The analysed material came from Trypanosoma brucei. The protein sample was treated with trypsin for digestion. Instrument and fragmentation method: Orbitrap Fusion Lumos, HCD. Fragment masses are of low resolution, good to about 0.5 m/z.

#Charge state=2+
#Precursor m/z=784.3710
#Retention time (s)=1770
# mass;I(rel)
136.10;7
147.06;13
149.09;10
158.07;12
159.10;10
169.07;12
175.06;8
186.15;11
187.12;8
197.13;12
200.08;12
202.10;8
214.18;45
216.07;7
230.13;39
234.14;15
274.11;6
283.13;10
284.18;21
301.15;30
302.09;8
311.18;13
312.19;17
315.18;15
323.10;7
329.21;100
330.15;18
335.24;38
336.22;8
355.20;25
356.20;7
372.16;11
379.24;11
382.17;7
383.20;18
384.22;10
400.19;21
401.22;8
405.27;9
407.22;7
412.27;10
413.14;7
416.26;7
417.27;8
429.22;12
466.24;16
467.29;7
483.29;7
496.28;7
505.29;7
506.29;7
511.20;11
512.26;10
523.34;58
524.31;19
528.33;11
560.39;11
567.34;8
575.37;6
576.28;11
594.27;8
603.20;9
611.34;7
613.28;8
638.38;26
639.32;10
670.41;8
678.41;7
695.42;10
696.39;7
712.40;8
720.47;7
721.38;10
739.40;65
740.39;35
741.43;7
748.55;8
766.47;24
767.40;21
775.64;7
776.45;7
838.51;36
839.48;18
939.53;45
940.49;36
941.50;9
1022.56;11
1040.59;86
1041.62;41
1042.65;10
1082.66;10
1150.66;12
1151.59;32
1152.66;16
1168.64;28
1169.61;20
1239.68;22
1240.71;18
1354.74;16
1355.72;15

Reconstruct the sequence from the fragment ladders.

The 2+ precursor ion, m/z 784.3710, has neutral mass 1566.727 Da.

y series from the C-terminal end, starting value H2O + H+ (19.018):
y1 147.06: +128.04 = K/Q
y2 234.14: +87.08 = S
y3 335.24: +101.10 = T
y4 466.24: +131.00 = M
y5 523.34: +57.10 = G
y6 638.38: +115.04 = D
y7 739.40: +101.02 = T
y8 838.51: +99.11 = V
y9 939.53: +101.02 = T
y10 1040.59: +101.06 = T
y11 1168.64: +128.05 = K/Q
y12 1239.68: +71.04 = A
y13 1354.74: +115.06 = D
The whole peptide (MH+) lies 212.99 above the last y ion, matching a gap consistent with G + R, or N + V

b series, read from the N-terminus, starting from a proton (1.007):
b2 214.18: +213.17 = a gap consistent with G + R, or N + V
b3 329.21: +115.03 = D
b4 400.19: +70.98 = A
b5 528.33: +128.14 = K/Q

From these steps alone: <213.17>DA(K/Q)TTVTDGMTS(K/Q).

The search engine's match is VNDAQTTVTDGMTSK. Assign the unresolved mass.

- VN: calculated 213.111, observed 213.17
The whole peptide comes to 1566.720 Da, against 1566.727 measured.

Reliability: confident
Peak identities: 147.06 = y1, 186.15 = a2, 197.13 = b2-NH3, 214.18 = b2, 234.14 = y2, 301.15 = a3, 311.18 = b3-H2O, 312.19 = b3-NH3, 329.21 = b3, 335.24 = y3, 382.17 = b4-H2O, 383.20 = b4-NH3, 400.19 = b4, 401.22 = b4 iso1, 466.24 = y4, 505.29 = y5-H2O, 506.29 = y5-NH3, 511.20 = b5-NH3, 523.34 = y5, 524.31 = y5 iso1, 528.33 = b5, 611.34 = b6-H2O, 638.38 = y6, 639.32 = y6 iso1, 712.40 = b7-H2O, 721.38 = y7-H2O, 739.40 = y7, 740.39 = y7 iso1, 775.64 = precursor-H2O²⁺, 838.51 = y8, 839.48 = y8 iso1, 939.53 = y9, 1022.56 = y10-H2O, 1040.59 = y10, 1041.62 = y10 iso1, 1150.66 = y11-H2O, 1151.59 = y11-NH3, 1152.66 = y11-NH3 iso1, 1168.64 = y11, 1169.61 = y11 iso1, 1239.68 = y12, 1240.71 = y12 iso1, 1354.74 = y13, 1355.72 = y13 iso1